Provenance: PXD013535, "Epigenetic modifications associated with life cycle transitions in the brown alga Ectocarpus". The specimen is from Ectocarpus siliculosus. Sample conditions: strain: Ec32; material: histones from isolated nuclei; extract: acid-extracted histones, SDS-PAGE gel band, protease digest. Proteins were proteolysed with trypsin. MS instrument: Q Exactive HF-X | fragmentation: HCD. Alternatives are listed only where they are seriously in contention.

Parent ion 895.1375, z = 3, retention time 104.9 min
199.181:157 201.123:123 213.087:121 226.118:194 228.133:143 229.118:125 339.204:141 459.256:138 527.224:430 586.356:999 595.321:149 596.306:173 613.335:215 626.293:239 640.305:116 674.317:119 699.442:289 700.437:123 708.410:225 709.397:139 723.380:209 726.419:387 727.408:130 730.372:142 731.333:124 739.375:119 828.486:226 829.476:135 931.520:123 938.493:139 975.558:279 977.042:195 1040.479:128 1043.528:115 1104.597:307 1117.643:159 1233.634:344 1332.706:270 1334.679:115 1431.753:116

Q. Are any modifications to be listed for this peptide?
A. No, nothing to report.

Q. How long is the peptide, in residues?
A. A total of 23 residues.

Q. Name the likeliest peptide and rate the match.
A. QASVQVLPDWQVVEEFELPQLTK
Posterior probability: 0.99
Runners-up: none

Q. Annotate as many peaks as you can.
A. 201.123 (int. VE-CO), 213.087 (int. PD), 226.118 (int. PQ), 228.133 (int. VQ), 229.118 (int. VE), 339.204 (int. LPQ), 527.224 (int. PDWQ), 586.356 (y5), 595.321 (b6-H2O), 596.306 (b6-NH3), 613.335 (b6), 626.293 (int. PDWQV), 699.442 (y6), 708.410 (b7-H2O), 709.397 (b7-NH3), 726.419 (b7), 828.486 (y7), 938.493 (b9), 975.558 (y8), 1104.597 (y9), 1233.634 (y10), 1332.706 (y11), 1334.679 (b12-NH3), 1431.753 (y12)

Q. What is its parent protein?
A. Eukaryotic translation initiation factor 3 subunit D (EIF3d, D8LNN8), residues 182 to 204.

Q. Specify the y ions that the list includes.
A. y5, y6, y7, y8, y9, y10, y11 and y12.

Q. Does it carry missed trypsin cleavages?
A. None present.

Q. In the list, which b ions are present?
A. b6, b7 and b9.